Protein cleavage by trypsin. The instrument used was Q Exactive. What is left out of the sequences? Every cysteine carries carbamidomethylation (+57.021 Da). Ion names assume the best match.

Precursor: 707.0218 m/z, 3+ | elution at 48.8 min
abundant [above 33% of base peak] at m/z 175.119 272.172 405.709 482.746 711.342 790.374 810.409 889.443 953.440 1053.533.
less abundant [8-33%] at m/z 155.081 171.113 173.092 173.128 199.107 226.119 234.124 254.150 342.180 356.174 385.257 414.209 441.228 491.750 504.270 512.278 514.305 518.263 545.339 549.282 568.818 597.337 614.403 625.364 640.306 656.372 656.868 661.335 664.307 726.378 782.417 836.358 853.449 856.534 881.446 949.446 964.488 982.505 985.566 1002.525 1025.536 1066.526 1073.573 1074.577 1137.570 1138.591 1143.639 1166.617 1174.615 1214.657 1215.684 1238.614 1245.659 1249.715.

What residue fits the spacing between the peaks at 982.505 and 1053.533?
Gap of 71.028 observed, consistent with residue mass 71.037 for alanine (A).

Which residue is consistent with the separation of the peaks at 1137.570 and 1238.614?
Gap of 101.044 observed, consistent with residue mass 101.048 for threonine (T).

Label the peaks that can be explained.
ion	m/z
b7	711.342
y2	272.172
y7	953.440
y7-CH4SO	889.443
b8	810.409
b10-H2O++	482.746
y6	790.374
b8++	405.709
y1	175.119
b11	1053.533
y8-CH4SO	1002.525
b6	640.306
b7++	356.174
y8	1066.526
b11-H2O++	518.263
b9	881.446
b12	1166.617
y6-CH4SO	726.378
y5	661.335
b10-H2O	964.488
internal-AV	171.113
y3	385.257
b4	414.209
a8	782.417
y9	1137.570
y10-CH4SO	1174.615
b9++	441.228
y5-CH4SO	597.337
y10	1238.614
b10++	491.750
a11	1025.536
y4	514.305
internal-AT-H2O	155.081
b10	982.505
internal-AT	173.092
a9	853.449

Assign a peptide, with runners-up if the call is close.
{"RAGEPEAVATALYEM[Oxidation]ELPR": "firm, 99%"}

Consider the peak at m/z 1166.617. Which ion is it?
The peak at m/z 1166.617 belongs to b12, i.e. the first 12 residues (RAGEPEAVATAL), charge 1+.